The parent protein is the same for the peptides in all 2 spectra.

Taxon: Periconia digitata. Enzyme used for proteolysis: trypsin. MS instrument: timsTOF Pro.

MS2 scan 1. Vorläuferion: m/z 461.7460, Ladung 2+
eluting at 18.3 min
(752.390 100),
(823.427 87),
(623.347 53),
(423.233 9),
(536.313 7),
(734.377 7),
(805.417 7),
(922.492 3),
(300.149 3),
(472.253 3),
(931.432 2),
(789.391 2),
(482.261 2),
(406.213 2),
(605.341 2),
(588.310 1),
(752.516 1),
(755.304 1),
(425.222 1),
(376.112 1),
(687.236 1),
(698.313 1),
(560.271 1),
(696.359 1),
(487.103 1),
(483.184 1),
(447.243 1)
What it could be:
#1 VAESITFR (0.99)
Annotated peaks: y3 423.233; b5-18 482.261; y4 536.313; y5-18 605.341; y5 623.347; y6-18 734.377; y6 752.390; y7-18 805.417; y7 823.427; precursor 922.492

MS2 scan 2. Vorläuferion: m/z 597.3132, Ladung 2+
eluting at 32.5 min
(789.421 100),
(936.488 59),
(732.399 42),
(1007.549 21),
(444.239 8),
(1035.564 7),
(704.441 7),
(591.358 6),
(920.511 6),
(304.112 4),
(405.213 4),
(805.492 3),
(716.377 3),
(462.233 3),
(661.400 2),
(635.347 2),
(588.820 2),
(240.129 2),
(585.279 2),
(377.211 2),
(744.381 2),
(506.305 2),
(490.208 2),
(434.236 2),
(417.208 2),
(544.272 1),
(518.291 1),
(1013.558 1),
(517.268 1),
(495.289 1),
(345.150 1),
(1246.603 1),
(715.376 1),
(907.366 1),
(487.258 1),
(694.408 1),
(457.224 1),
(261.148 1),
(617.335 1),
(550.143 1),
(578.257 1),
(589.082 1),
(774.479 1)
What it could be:
#1 GTVFGPEFLAR (0.99)
Annotated peaks: b4 405.213; a5 434.236; b5 462.233; y4 506.305; y5-18 617.335; y5 635.347; y6-17 715.376; y6 732.399; y7 789.421; y8 936.488; y9 1035.564

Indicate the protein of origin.
Polyketide synthase (PDIGIT_LOCUS13722, A0A9W4USX0).